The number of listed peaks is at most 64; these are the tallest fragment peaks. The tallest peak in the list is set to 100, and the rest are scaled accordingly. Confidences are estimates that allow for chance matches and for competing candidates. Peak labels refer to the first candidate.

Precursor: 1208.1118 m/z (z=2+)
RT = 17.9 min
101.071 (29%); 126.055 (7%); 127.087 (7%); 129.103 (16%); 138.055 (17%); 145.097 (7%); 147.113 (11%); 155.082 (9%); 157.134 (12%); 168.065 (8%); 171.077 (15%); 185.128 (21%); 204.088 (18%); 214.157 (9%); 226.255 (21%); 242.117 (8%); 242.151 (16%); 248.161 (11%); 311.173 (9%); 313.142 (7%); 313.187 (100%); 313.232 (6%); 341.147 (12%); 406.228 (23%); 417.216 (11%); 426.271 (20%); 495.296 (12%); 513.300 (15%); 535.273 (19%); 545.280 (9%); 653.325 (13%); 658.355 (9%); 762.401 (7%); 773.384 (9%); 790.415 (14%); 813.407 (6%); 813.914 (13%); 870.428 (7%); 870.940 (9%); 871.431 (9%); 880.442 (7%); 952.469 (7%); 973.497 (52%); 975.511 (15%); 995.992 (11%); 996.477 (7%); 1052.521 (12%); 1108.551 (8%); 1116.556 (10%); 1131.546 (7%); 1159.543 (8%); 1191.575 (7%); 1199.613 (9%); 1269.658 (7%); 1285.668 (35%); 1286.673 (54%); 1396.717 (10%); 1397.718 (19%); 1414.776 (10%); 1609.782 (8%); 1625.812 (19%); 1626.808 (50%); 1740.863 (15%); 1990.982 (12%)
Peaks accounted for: {"101.07": "imm. Q", "129.10": "y1-18", "147.11": "y1", "157.13": "a2", "185.13": "b2", "214.16": "internal IQ-28", "242.15": "internal IQ", "248.16": "y2", "313.19": "b3", "341.15": "internal PDQ", "406.23": "y4", "426.27": "b4", "495.30": "b5-18", "513.30": "b5", "535.27": "y5", "653.33": "internal PDQPSK", "658.36": "b6-18", "762.40": "y7", "773.38": "b7-17", "790.42": "b7", "813.41": "y15(2+)", "870.43": "y16(2+)", "973.50": "y9", "996.48": "b18-18(2+)", "1199.61": "precursor-17(2+)", "1285.67": "y12", "1286.67": "y12 13C", "1396.72": "y13-17", "1625.81": "y15"}
Peptide call: AIQISYNPDQPSKPNNIESATK (confidence 0.99)
Modifications: none | Formula: C104H167N29O37 | Precursor mass error: +0.5 ppm | Precursor neutral mass: 2414.209 Da | Order not shown by the fragments: A1-I2, P8-Q10, P11-K13, P14-N15, N16-I17, S19-A20

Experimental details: Peptides were produced with trypsin as the protease. Mass spectrometer: Orbitrap Exploris 480.